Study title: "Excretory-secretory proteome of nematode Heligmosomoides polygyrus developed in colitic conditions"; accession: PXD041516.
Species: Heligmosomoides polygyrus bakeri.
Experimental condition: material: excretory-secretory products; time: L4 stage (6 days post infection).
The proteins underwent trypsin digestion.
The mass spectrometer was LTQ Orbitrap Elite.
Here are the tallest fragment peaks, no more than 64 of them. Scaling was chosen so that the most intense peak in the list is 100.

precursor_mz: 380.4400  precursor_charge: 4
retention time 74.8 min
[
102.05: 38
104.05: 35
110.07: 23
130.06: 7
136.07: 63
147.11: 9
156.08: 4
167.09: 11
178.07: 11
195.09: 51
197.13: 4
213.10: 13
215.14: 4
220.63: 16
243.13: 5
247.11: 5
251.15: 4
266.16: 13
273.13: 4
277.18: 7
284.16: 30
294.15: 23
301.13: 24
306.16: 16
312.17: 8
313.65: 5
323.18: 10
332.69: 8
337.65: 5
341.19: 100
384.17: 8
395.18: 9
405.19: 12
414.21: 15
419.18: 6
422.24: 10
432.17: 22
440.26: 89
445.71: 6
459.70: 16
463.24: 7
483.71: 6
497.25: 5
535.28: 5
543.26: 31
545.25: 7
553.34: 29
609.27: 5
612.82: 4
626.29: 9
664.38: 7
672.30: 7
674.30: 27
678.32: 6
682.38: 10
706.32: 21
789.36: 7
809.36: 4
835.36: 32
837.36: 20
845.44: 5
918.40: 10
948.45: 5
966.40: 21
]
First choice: MYHIEYEIVGHK
Confidence: 0.99
Modified residues: none
Chemical formula: C70H103N17O19S
Theoretical neutral mass: 1517.7337 Da
Precursor error: -1.8 ppm
Share of listed intensity explained: 70%
Backbone bonds with an ion: 9 of 11
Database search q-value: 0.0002
Protein match: SnoaL-like domain-containing protein (HPBE_LOCUS351, A0A183F2I9)
Position in protein: 140-151
Taxon: Heligmosomoides polygyrus
Measured neutral mass: 1517.731 Da
Residues the ladder does not order: G10-K12
Peak assignments: 102.05 [E immonium], 104.05 [M immonium], 110.07 [H immonium], 136.07 [Y immonium], 167.09 [internal GH-CO], 195.09 [internal GH], 215.14 [internal IE-CO], 220.63 [y4^2], 243.13 [internal IE], 251.15 [internal HI], 273.13 [internal YH-CO], 277.18 [y5^2], 294.15 [internal VGH], 301.13 [internal YH], 323.18 [y3-H2O], 332.69 [y6-H2O^2], 337.65 [b5^2], 341.19 [y3], 419.18 [b6^2], 432.17 [b3], 440.26 [y4], 463.24 [y11^3], 483.71 [b7^2], 535.28 [y9-H2O^2], 543.26 [internal YHIE], 545.25 [b4], 553.34 [y5], 612.82 [y10^2], 664.38 [y6-H2O], 674.30 [b5], 682.38 [y6], 809.36 [a6], 837.36 [b6], 966.40 [b7]